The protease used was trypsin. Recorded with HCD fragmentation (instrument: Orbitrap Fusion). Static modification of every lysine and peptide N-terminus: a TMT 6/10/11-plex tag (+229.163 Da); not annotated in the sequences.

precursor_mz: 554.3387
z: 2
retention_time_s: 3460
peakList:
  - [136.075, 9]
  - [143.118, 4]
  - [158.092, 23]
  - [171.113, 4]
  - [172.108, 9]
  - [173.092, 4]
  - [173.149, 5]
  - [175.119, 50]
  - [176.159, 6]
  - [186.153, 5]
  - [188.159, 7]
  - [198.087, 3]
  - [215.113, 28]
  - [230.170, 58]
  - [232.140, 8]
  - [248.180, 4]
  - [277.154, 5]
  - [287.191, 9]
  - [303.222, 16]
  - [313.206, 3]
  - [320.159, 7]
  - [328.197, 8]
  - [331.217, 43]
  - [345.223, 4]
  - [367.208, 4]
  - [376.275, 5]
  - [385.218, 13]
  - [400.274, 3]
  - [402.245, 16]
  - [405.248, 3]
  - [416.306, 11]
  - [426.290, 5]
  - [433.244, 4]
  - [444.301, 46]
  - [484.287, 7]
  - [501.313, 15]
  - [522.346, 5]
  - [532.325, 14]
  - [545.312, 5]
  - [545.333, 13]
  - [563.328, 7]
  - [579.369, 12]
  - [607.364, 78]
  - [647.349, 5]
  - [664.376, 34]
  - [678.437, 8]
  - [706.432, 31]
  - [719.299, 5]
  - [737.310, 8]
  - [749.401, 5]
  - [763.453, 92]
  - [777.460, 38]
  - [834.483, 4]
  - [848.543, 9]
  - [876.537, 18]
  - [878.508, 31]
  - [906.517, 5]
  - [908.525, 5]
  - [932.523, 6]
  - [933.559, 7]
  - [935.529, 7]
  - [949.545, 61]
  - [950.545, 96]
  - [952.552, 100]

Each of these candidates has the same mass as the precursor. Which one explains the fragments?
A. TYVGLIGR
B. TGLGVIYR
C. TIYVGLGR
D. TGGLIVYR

C - TIYVGLGR. b and y ions matched to peaks: 8 for A, 5 for B, 14 for C and 4 for D.

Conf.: 99%
Fragment annotation:
m/z 136.08: imm. Y
m/z 143.12: int. GL-28
m/z 158.09: y1-17
m/z 171.11: int. GL
m/z 175.12: y1
m/z 215.11: y2-17
m/z 230.17: intact tag
m/z 232.14: y2
m/z 277.15: int. IY
m/z 303.22: a1
m/z 320.16: int. YVG
m/z 328.20: y3-17
m/z 331.22: b1
m/z 345.22: y3
m/z 385.22: y4-17
m/z 402.25: y4
m/z 416.31: a2
m/z 426.29: b2-18
m/z 433.24: int. IYVG
m/z 444.30: b2
m/z 484.29: y5-17
m/z 501.31: y5
m/z 545.33: precursor-18^2
m/z 579.37: a3
m/z 607.36: b3
m/z 647.35: y6-17
m/z 664.38: y6
m/z 678.44: a4
m/z 706.43: b4
m/z 763.45: b5
m/z 777.46: y7
m/z 848.54: a6
m/z 876.54: b6
m/z 933.56: b7